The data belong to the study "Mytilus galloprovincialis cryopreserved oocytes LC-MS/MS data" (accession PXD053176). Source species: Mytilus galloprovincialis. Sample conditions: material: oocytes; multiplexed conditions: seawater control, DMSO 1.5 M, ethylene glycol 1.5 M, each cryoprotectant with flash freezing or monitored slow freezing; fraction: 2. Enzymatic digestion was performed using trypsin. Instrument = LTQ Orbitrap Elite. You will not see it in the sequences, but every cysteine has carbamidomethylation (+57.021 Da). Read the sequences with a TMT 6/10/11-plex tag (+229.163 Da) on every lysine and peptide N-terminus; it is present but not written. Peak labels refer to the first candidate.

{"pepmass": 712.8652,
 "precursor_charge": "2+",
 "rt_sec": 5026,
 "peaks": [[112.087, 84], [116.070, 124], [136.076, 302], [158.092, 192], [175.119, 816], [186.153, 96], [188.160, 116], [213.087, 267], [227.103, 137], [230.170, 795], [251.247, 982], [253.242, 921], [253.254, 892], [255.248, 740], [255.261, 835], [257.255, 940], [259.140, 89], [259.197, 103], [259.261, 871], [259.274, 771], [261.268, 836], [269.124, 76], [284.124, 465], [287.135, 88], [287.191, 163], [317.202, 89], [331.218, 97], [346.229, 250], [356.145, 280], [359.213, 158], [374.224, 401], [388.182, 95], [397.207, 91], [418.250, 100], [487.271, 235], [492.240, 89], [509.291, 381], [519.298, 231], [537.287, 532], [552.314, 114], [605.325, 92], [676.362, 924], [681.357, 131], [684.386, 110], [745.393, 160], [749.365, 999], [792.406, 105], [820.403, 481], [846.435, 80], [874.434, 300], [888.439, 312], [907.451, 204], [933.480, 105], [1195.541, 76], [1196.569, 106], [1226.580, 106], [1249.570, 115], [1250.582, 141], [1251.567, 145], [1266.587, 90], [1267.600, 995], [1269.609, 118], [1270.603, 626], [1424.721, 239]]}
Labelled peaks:
y1 +R: 175.119
y4 +STE: 492.240
y5 +L: 605.325
y6 +A: 676.362
y8 +PD: 888.439
b1 +G: 287.191
b2 +S: 374.224
b3 +Y: 537.287
b5 +PD: 749.365
b6 +A: 820.403
b7 +L: 933.480
y1-NH3: 158.092
y2-NH3: 287.135
y3-NH3: 388.182
a1: 259.197
a2: 346.229
a3: 509.291
a6: 792.406
p: 1424.721
int(PDA): 284.124
int(PDAL): 397.207
imm. R-NH3: 112.087
imm. Y: 136.076
tag ion: 230.170
Top hit: GSYPDALSTER (firm, 99%)
Modified residues: only the fixed ones
Calculated monoisotopic mass: 1423.7146 Da
Share of listed intensity explained: 37%
Cleavages seen: 7 of 10
From protein: Ig-like domain-containing protein (MGAL_10B017501, A0A8B6CLI5)
Position in protein: 345-355
Taxon: Mytilus galloprovincialis
Residues whose order the peaks leave open: P4-D5, S8-E10
Likely co-fragmented peptide: STTPEELYTR [z=2] - b2 418.250, b3 519.298, y4 552.314, y5 681.357, b5 745.393, b6 874.434, y7 907.451